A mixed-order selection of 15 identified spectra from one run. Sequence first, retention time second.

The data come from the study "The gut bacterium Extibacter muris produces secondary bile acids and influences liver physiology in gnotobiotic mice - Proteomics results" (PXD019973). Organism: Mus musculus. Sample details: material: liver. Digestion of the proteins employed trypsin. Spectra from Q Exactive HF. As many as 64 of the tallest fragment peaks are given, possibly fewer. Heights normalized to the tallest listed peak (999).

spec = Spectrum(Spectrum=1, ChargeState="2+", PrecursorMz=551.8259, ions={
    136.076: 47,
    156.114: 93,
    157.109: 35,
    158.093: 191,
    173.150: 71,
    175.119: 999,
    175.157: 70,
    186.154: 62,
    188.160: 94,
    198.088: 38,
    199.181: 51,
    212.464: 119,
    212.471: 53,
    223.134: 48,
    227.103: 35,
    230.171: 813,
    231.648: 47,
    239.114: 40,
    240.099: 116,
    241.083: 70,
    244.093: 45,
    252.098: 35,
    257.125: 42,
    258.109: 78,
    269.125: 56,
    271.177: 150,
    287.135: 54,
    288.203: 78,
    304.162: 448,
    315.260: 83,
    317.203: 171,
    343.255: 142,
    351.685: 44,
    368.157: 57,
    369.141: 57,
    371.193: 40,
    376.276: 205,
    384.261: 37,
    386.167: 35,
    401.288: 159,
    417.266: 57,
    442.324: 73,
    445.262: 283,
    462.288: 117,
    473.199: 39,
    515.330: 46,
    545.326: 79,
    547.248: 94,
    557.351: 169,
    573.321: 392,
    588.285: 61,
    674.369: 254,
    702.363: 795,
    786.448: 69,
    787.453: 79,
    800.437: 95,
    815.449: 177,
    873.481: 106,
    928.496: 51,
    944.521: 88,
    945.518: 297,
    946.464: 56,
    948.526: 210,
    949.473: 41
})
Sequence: [TMT6plex]-SQQEILR
Conf.: secure, 99%
Fragment assignments:
mz,ion
175.119,y1
288.203,y2
401.288,y3
786.448,y6
317.203,b1
445.262,b2
573.321,b3
702.363,b4
815.449,b5
157.109,y1-H2O
158.093,y1-NH3
271.177,y2-NH3
384.261,y3-NH3
417.266,a2
545.326,a3
674.369,a4
787.453,a5
240.099,int(QE-H2O)
257.125,int(QQ)
258.109,int(QE)
368.157,int(QQE-H2O)
371.193,int(QEI)
386.167,int(QQE)
230.171,cleaved tag
Retention time: 35.6 min

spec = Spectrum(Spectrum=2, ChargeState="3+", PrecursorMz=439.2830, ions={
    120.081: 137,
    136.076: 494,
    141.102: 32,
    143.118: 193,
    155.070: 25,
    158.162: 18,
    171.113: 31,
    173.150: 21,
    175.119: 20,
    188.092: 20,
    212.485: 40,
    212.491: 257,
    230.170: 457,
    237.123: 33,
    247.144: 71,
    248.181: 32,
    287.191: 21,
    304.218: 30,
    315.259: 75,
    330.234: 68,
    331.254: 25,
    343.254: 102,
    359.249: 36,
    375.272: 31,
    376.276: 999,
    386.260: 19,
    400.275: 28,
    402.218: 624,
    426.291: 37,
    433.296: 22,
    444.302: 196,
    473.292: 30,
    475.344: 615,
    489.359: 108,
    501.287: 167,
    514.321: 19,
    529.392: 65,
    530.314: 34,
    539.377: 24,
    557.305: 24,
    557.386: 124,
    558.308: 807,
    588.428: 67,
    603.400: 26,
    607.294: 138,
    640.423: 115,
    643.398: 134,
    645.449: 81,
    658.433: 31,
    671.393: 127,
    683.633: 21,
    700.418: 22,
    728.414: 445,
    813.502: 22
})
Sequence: [TMT6plex]-GDVGLGLVK[TMT6plex]
Conf.: secure, 99%
Fragment assignments:
mz,ion
376.276,y1
475.344,y2
588.428,y3
645.449,y4
287.191,b1
402.218,b2
501.287,b3
558.308,b4
671.393,b5
728.414,b6
359.249,y1-NH3
473.292,a3
530.314,a4
643.398,a5
700.418,a6
143.118,int(GL-CO)
171.113,int(GL)
230.170,cleaved tag
Retention time: 69.5 min

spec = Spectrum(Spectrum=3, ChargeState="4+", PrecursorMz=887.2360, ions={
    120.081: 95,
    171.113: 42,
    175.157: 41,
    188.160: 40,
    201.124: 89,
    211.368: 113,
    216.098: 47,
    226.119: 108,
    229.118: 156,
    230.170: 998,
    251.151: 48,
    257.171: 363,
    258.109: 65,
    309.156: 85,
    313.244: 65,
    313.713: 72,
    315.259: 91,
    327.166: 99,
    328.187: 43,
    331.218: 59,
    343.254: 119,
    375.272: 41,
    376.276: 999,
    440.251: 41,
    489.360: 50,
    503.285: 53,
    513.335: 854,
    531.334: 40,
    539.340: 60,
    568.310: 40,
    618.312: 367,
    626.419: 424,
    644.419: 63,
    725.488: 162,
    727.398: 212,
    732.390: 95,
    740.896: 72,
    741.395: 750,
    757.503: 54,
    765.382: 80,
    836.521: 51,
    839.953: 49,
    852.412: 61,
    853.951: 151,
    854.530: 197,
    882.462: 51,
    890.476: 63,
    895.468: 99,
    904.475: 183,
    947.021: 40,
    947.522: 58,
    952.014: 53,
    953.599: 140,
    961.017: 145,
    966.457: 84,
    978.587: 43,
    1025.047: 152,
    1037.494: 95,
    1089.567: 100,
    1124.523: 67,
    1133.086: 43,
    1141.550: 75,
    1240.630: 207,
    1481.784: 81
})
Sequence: [TMT6plex]-IC[Carbamidomethyl]DFSNASK[TMT6plex]PQTIQESTGGIVEVLHK[TMT6plex]
Conf.: secure, 99%
Fragment assignments:
mz,ion
376.276,y1
513.335,y2
257.171,y2^2
626.419,y3
313.713,y3^2
725.488,y4
854.530,y5
953.599,y6
343.254,b1
503.285,b2
618.312,b3
765.382,b4
852.412,b5
966.457,b6
1037.494,b7
1124.523,b8
1481.784,b9
741.395,b9^2
853.951,b11^2
904.475,b12^2
961.017,b13^2
1025.047,b14^2
1089.567,b15^2
1133.086,b16^2
1240.630,b19^2
836.521,y5-H2O
732.390,b9-H2O^2
895.468,b12-H2O^2
952.014,b13-H2O^2
315.259,a1
171.113,int(GI)
201.124,int(VE-CO)
216.098,int(TGG)
226.119,int(PQ)
229.118,int(VE)
251.151,int(LH)
258.109,int(QE)
309.156,int(PQT-H2O)
327.166,int(PQT)
328.187,int(VEV)
440.251,int(PQTI)
568.310,int(PQTIQ)
120.081,Imm-F
230.170,cleaved tag
Retention time: 82.9 min

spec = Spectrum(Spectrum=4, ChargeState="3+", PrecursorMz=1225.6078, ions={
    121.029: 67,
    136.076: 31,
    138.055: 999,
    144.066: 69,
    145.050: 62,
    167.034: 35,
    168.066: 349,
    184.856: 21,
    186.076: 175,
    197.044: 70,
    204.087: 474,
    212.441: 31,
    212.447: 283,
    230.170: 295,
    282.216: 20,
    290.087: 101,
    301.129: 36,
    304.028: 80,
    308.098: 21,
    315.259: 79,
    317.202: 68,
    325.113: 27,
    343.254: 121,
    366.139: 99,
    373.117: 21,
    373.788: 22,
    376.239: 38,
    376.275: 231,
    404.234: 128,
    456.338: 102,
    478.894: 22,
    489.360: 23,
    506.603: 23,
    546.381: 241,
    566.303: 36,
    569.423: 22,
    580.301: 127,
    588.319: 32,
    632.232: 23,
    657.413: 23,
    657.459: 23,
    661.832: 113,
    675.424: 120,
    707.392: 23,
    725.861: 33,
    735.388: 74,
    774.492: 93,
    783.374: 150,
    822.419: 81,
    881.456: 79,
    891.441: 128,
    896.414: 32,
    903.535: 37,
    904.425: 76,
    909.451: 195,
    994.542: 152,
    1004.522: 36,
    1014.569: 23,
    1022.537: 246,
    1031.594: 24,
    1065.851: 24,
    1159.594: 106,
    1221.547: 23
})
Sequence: [TMT6plex]-SSPSFSSLHYQDAGNYVC[Carbamidomethyl]ETALQEVEGLK[TMT6plex]
Conf.: secure, 99%
Fragment assignments:
mz,ion
376.275,y1
489.360,y2
546.381,y3
675.424,y4
774.492,y5
903.535,y6
1031.594,y7
317.202,b1
404.234,b2
588.319,b4
735.388,b5
822.419,b6
909.451,b7
1022.537,b8
1159.594,b9
580.301,b9^2
661.832,b10^2
725.861,b11^2
783.374,b12^2
904.425,b15^2
657.413,y4-H2O
1014.569,y7-NH3
891.441,b7-H2O
1004.522,b8-H2O
1221.547,b20-H2O^2
376.239,a2
707.392,a5
881.456,a7
994.542,a8
136.076,Imm-Y
230.170,cleaved tag
Retention time: 98.6 min

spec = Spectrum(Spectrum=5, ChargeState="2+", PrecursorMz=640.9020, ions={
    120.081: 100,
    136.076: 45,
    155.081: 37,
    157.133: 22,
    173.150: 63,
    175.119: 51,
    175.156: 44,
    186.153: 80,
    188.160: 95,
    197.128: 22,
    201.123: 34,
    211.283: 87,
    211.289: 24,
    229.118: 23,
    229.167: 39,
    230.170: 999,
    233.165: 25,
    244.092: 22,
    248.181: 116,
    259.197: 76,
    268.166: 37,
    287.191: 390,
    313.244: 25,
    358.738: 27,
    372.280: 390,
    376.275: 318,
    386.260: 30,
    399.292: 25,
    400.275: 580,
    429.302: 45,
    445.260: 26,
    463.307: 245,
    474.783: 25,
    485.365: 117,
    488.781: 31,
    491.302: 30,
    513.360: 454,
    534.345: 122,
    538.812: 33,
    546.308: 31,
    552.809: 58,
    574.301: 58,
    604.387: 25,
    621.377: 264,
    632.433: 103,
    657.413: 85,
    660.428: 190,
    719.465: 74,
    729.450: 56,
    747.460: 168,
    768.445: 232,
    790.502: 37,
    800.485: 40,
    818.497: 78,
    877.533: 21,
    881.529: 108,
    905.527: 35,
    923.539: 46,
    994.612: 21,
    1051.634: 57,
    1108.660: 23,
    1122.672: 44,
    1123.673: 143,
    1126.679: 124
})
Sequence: [TMT6plex]-GLLFSASK[TMT6plex]
Conf.: secure, 99%
Fragment assignments:
mz,ion
376.275,y1
463.307,y2
534.345,y3
621.377,y4
768.445,y5
881.529,y6
994.612,y7
287.191,b1
400.275,b2
513.360,b3
660.428,b4
747.460,b5
818.497,b6
905.527,b7
729.450,b5-H2O
800.485,b6-H2O
259.197,a1
372.280,a2
485.365,a3
632.433,a4
719.465,a5
790.502,a6
877.533,a7
120.081,Imm-F
230.170,cleaved tag
Retention time: 71.0 min

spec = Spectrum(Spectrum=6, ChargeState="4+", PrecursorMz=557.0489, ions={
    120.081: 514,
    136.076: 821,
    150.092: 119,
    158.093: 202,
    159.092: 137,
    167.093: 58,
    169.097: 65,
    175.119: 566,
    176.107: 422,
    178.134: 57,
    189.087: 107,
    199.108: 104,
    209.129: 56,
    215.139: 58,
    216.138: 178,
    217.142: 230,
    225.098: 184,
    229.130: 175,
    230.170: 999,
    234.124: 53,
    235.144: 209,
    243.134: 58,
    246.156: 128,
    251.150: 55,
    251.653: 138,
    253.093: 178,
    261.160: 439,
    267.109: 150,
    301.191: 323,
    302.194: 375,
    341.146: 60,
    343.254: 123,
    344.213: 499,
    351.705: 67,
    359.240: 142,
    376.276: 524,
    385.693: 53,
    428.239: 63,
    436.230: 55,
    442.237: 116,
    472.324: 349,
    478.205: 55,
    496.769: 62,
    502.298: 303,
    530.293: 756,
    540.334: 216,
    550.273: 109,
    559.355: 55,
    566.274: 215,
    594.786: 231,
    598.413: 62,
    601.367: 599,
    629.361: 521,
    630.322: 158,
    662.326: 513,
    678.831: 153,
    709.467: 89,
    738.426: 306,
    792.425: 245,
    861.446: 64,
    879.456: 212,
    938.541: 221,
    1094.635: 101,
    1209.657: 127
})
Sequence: [TMT6plex]-NWVYSHDGVSLHELLAR
Conf.: secure, 99%
Fragment assignments:
mz,ion
175.119,y1
246.156,y2
359.240,y3
472.324,y4
601.367,y5
738.426,y6
938.541,y8
1094.635,y10
1209.657,y11
344.213,b1
530.293,b2
629.361,b3
792.425,b4
879.456,b5
566.274,b7^2
594.786,b8^2
158.093,y1-NH3
229.130,y2-NH3
861.446,b5-H2O
678.831,b10-H2O^2
502.298,a2
215.139,int(EL-CO)
225.098,int(SH)
243.134,int(EL)
251.150,int(LH)
253.093,int(HD)
267.109,int(HE)
136.076,Imm-Y
159.092,Imm-W
230.170,cleaved tag
Retention time: 75.0 min

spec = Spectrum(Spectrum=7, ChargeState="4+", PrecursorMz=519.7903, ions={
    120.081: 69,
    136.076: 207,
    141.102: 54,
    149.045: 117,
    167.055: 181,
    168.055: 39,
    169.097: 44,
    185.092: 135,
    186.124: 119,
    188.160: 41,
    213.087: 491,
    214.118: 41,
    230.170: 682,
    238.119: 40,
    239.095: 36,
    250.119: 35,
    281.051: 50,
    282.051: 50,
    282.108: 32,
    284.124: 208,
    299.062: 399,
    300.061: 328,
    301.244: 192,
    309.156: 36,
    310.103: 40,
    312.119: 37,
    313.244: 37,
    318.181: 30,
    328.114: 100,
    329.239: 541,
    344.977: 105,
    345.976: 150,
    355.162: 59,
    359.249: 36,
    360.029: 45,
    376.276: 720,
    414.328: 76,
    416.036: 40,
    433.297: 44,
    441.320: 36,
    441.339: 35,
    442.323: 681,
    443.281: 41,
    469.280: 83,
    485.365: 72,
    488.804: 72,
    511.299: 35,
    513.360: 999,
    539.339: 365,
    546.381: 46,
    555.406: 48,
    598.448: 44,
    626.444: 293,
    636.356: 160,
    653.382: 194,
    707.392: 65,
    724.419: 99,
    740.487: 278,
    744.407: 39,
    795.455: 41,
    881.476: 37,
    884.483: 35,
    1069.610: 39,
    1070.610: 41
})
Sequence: [TMT6plex]-VIAINVDDPDAANYK[TMT6plex]
Conf.: secure, 99%
Fragment assignments:
mz,ion
376.276,y1
539.339,y2
653.382,y3
724.419,y4
795.455,y5
329.239,b1
442.323,b2
513.360,b3
626.444,b4
740.487,b5
1069.610,b8
359.249,y1-NH3
636.356,y3-NH3
707.392,y4-NH3
301.244,a1
414.328,a2
485.365,a3
598.448,a4
185.092,int(DP-CO)
186.124,int(NV-CO)
213.087,int(DP)
214.118,int(NV)
284.124,int(PDA)
328.114,int(DDP)
355.162,int(PDAA)
136.076,Imm-Y
230.170,cleaved tag
1070.610,b8+i
Retention time: 79.1 min

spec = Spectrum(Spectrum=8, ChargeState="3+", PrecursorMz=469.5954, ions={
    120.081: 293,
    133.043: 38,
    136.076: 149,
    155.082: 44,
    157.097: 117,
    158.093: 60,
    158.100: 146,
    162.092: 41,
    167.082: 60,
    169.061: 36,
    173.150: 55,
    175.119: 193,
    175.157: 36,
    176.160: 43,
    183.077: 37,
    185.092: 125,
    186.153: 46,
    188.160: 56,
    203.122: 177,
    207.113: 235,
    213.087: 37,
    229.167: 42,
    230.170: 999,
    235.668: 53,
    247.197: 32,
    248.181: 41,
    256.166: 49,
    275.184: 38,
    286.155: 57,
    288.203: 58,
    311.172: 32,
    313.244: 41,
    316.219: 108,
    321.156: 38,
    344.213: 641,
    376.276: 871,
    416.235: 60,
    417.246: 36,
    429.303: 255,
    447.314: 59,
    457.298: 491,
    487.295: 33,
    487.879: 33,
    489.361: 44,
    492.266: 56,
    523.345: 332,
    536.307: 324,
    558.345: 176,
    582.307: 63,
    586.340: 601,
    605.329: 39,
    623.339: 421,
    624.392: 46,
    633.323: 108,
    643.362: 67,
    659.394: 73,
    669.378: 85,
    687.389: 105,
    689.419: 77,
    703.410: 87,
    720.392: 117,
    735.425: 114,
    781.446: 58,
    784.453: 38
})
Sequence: [TMT6plex]-NLETPSC[Carbamidomethyl]K[TMT6plex]
Conf.: secure, 99%
Fragment assignments:
mz,ion
376.276,y1
536.307,y2
623.339,y3
720.392,y4
344.213,b1
457.298,b2
586.340,b3
687.389,b4
605.329,y3-H2O
669.378,b4-H2O
316.219,a1
429.303,a2
558.345,a3
659.394,a4
157.097,int(PS-CO)
167.082,int(PS-H2O)
185.092,int(PS)
133.043,Imm-C(cam)
230.170,cleaved tag
Retention time: 43.9 min

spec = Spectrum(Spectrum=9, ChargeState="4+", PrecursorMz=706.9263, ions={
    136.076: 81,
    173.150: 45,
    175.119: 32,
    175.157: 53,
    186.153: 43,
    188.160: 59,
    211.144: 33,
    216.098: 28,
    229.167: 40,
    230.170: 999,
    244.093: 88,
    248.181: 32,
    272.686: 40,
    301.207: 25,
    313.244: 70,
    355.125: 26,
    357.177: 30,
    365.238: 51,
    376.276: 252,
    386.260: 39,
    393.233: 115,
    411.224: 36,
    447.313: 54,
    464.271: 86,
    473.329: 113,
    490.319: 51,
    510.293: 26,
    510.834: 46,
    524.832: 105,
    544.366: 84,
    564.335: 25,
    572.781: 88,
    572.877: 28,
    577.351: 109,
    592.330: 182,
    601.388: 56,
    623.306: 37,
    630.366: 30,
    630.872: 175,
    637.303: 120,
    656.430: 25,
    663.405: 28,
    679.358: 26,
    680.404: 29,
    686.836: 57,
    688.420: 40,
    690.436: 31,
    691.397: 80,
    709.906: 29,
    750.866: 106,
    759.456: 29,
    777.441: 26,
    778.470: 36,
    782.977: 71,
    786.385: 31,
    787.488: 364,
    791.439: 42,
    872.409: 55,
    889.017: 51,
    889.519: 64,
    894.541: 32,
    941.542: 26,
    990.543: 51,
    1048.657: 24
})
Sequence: [TMT6plex]-YAQVK[TMT6plex]PDGTYVK[TMT6plex]PLSNK[TMT6plex]
Conf.: secure, 99%
Fragment assignments:
mz,ion
376.276,y1
490.319,y2
577.351,y3
690.436,y4
787.488,y5
572.877,y6^2
782.977,y10^2
889.017,y12^2
393.233,b1
464.271,b2
592.330,b3
691.397,b4
1048.657,b5
524.832,b5^2
630.872,b7^2
709.906,b9^2
791.439,b10^2
365.238,a1
564.335,a3
663.405,a4
656.430,int(AQVK[TMT6plex])
136.076,Imm-Y
230.170,cleaved tag
889.519,y12^2+i
Retention time: 59.2 min

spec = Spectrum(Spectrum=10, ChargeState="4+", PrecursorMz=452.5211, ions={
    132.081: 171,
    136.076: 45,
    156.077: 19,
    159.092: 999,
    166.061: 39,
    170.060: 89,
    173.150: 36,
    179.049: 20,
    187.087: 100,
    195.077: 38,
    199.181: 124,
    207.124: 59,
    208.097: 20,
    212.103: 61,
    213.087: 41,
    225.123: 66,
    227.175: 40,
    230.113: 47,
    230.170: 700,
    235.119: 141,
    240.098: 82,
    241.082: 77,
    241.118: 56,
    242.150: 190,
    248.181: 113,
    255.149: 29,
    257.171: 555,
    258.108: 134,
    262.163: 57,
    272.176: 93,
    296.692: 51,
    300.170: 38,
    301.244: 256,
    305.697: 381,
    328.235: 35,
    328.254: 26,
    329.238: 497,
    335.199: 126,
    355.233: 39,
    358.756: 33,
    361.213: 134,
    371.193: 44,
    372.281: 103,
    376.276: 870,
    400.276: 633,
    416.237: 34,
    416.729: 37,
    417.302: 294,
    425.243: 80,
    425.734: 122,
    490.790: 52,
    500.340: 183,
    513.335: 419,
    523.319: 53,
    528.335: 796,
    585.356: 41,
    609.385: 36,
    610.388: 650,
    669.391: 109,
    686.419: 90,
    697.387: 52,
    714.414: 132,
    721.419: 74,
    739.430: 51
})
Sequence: [TMT6plex]-VAQWLIQEPHK[TMT6plex]
Conf.: secure, 99%
Fragment assignments:
mz,ion
376.276,y1
513.335,y2
257.171,y2^2
610.388,y3
305.697,y3^2
739.430,y4
490.790,y6^2
329.238,b1
400.276,b2
528.335,b3
714.414,b4
721.419,y4-H2O
361.213,y4-H2O^2
425.243,y5-H2O^2
425.734,y5-NH3^2
697.387,b4-NH3
301.244,a1
372.281,a2
500.340,a3
686.419,a4
199.181,int(LI-CO)
207.124,int(PH-CO)
227.175,int(LI)
230.113,int(QE-CO)
235.119,int(PH)
240.098,int(QE-H2O)
242.150,int(IQ)
258.108,int(QE)
272.176,int(WL-CO)
300.170,int(WL)
355.233,int(LIQ)
371.193,int(IQE)
159.092,Imm-W
230.170,cleaved tag
Retention time: 73.2 min

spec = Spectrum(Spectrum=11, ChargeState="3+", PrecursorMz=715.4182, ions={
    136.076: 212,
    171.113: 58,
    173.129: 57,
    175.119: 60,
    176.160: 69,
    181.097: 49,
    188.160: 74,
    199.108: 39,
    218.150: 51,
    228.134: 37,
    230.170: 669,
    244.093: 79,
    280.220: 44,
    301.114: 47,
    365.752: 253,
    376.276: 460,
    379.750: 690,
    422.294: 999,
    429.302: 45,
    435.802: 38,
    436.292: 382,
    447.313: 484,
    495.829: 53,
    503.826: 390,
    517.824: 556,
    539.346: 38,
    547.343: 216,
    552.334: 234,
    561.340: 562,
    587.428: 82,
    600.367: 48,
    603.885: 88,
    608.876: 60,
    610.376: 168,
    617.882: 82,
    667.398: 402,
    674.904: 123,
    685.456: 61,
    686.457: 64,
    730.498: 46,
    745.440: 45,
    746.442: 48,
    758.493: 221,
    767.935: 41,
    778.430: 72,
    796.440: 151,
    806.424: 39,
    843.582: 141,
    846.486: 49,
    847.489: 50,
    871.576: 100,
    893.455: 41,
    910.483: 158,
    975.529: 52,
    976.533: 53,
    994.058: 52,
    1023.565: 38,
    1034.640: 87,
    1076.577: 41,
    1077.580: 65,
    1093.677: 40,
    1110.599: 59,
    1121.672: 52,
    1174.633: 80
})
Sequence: [TMT6plex]-K[TMT6plex]GNIYSLNEGYAK[TMT6plex]
Conf.: secure, 99%
Fragment assignments:
mz,ion
376.276,y1
447.313,y2
610.376,y3
667.398,y4
796.440,y5
910.483,y6
1023.565,y7
1110.599,y8
587.428,b1
758.493,b3
379.750,b3^2
871.576,b4
436.292,b4^2
1034.640,b5
517.824,b5^2
1121.672,b6
561.340,b6^2
617.882,b7^2
674.904,b8^2
767.935,b10^2
429.302,y2-H2O
778.430,y5-H2O
893.455,y6-NH3
552.334,b6-H2O^2
608.876,b7-H2O^2
730.498,a3
843.582,a4
1093.677,a6
228.134,int(NI)
244.093,int(NE)
301.114,int(NEG)
136.076,Imm-Y
230.170,cleaved tag
Retention time: 58.2 min

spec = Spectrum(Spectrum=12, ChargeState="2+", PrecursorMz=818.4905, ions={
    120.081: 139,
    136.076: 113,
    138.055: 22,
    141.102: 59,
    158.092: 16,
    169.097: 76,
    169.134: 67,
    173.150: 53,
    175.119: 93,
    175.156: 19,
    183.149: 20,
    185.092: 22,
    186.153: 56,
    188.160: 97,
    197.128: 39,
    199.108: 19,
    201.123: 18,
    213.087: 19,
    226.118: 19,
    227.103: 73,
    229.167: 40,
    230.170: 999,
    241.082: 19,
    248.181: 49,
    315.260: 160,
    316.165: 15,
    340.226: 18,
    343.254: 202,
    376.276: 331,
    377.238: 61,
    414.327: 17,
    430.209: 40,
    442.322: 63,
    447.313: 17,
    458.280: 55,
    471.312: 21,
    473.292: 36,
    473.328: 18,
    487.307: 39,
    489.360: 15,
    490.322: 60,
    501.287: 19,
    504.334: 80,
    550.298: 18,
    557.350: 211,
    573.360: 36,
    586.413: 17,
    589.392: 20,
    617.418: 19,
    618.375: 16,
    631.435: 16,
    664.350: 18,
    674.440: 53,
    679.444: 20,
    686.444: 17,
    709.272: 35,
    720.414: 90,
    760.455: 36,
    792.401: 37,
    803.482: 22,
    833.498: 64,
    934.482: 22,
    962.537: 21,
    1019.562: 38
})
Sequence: [TMT6plex]-LVDYLEGIQK[TMT6plex]
Conf.: secure, 99%
Fragment assignments:
mz,ion
376.276,y1
504.334,y2
617.418,y3
674.440,y4
803.482,y5
343.254,b1
442.322,b2
557.350,b3
720.414,b4
833.498,b5
962.537,b6
1019.562,b7
487.307,y2-NH3
315.260,a1
414.327,a2
136.076,Imm-Y
230.170,cleaved tag
Retention time: 91.7 min

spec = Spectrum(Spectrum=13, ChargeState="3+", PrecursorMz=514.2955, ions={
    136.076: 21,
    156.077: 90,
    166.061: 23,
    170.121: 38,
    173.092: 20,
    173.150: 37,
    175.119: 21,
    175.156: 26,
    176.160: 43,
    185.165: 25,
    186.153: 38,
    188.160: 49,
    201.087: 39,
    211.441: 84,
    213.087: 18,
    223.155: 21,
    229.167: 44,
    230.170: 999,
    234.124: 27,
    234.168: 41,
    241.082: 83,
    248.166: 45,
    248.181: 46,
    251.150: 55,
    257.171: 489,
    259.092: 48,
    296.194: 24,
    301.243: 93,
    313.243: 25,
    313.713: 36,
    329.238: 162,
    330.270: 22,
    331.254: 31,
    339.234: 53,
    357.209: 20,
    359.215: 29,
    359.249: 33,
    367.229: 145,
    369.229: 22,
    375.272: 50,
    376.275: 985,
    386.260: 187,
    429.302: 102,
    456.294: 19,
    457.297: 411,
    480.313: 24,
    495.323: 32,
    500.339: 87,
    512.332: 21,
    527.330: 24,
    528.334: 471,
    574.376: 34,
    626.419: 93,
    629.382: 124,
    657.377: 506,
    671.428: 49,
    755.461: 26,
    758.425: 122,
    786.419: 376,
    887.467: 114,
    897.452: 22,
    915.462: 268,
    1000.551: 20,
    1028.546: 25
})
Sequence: [TMT6plex]-VGAAEEELHK[TMT6plex]
Conf.: secure, 99%
Fragment assignments:
mz,ion
376.275,y1
257.171,y2^2
626.419,y3
313.713,y3^2
755.461,y4
329.238,b1
386.260,b2
457.297,b3
528.334,b4
657.377,b5
786.419,b6
915.462,b7
1028.546,b8
359.249,y1-NH3
495.323,y2-H2O
369.229,y4-H2O^2
897.452,b7-H2O
301.243,a1
429.302,a3
500.339,a4
629.382,a5
758.425,a6
887.467,a7
1000.551,a8
173.092,int(AE-CO)
201.087,int(AE)
223.155,int(LH-CO)
241.082,int(EE-H2O)
251.150,int(LH)
259.092,int(EE)
230.170,cleaved tag
Retention time: 49.1 min

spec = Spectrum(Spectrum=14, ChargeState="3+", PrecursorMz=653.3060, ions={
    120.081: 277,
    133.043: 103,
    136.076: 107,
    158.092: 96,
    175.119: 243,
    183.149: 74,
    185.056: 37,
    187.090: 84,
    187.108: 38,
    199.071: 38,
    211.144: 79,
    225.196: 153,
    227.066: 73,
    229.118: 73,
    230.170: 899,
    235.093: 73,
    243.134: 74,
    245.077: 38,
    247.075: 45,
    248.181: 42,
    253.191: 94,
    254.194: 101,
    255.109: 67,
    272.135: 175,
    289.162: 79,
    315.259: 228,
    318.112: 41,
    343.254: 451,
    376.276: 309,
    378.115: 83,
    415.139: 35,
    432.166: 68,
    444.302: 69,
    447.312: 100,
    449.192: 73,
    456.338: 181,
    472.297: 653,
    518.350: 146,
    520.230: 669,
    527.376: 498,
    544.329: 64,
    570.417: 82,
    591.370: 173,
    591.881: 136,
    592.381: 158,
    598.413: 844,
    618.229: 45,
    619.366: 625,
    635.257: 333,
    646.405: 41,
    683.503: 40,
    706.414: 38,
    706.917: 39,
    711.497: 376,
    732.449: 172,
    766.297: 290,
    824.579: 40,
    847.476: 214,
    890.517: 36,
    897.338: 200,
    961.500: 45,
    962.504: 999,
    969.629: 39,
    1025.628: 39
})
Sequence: [TMT6plex]-IEFLDDVMMDAC[Carbamidomethyl]NR
Conf.: secure, 99%
Fragment assignments:
mz,ion
175.119,y1
289.162,y2
449.192,y3
520.230,y4
635.257,y5
766.297,y6
897.338,y7
343.254,b1
472.297,b2
619.366,b3
732.449,b4
847.476,b5
962.504,b6
158.092,y1-NH3
272.135,y2-NH3
432.166,y3-NH3
618.229,y5-NH3
315.259,a1
444.302,a2
591.370,a3
229.118,int(LD)
247.075,int(MD)
318.112,int(MDA)
378.115,int(MMD)
120.081,Imm-F
133.043,Imm-C(cam)
230.170,cleaved tag
Retention time: 105.5 min

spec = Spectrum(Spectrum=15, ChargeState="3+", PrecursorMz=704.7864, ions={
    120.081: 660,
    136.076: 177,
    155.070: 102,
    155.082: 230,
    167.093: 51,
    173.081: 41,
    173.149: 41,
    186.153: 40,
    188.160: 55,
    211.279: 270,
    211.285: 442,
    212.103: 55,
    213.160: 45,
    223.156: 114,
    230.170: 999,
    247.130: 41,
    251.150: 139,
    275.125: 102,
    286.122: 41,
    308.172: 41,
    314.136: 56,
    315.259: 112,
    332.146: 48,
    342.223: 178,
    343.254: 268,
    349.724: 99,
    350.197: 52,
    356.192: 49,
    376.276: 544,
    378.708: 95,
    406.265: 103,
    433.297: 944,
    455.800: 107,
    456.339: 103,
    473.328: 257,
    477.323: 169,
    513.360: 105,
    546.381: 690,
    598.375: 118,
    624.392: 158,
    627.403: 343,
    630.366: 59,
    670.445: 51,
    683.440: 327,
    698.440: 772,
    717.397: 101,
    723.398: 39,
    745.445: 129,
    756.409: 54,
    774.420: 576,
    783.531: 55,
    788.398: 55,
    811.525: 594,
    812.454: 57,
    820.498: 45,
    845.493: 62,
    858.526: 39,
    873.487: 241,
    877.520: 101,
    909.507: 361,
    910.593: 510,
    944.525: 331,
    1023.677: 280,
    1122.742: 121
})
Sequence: [TMT6plex]-LLGNAIVIVLGHHLGK[TMT6plex]
Conf.: secure, 99%
Fragment assignments:
mz,ion
376.276,y1
433.297,y2
546.381,y3
683.440,y4
342.223,y4^2
820.498,y5
877.520,y6
343.254,b1
456.339,b2
513.360,b3
627.403,b4
698.440,b5
811.525,b6
910.593,b7
1023.677,b8
1122.742,b9
315.259,a1
670.445,a5
783.531,a6
213.160,int(IV)
223.156,int(HL-CO)
247.130,int(HH-CO)
251.150,int(HL)
275.125,int(HH)
308.172,int(LGH)
332.146,int(GHH)
356.192,int(LGNA)
230.170,cleaved tag
Likely interfering peptide: [TMT6plex]-AISESGVAFIPGMFTK[TMT6plex], 3+, precursor 705.06. Ions: y2 477.323, y3 624.392, b4 630.366, b5 717.397, b6 774.420, y5 812.454, b7 873.487, y6 909.507, b8 944.525
Retention time: 99.1 min